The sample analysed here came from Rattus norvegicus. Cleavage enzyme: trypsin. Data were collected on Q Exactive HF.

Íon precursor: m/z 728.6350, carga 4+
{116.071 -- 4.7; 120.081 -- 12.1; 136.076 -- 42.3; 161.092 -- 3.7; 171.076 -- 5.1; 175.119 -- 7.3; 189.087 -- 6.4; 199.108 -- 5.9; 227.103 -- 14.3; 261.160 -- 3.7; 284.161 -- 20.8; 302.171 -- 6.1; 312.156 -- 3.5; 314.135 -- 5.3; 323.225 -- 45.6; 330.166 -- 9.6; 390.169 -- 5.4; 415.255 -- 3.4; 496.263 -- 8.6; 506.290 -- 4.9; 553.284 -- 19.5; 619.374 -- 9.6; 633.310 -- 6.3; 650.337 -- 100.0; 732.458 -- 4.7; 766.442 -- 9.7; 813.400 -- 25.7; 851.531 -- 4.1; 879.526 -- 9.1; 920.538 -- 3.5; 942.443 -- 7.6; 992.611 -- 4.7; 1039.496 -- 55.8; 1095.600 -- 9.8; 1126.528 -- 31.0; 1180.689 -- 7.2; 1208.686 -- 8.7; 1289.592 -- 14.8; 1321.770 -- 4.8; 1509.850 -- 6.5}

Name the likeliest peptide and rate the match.
(tmtpro)-STLINSLFLTDLYSPEYPGPSHR, 0.99

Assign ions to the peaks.
120.081 is Imm-F; 136.076 is Imm-Y; 175.119 is y_1; 199.108 is internal-PE-CO; 227.103 is internal-PE; 261.160 is internal-LF; 312.156 is internal-LTD-H2O; 314.135 is internal-SPE; 330.166 is internal-LTD; 390.169 is internal-PEY; 496.263 is y_4; 553.284 is y_5; 633.310 is y_6-NH3; 650.337 is y_6; 813.400 is y_7; 920.538 is b_6; 942.443 is y_8; 1039.496 is y_9; 1126.528 is y_10; 1180.689 is b_8; 1289.592 is y_11; 1509.850 is b_11

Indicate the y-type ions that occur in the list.
y1, y4, y5, y6, y7, y8, y9, y10 and y11.

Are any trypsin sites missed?
None.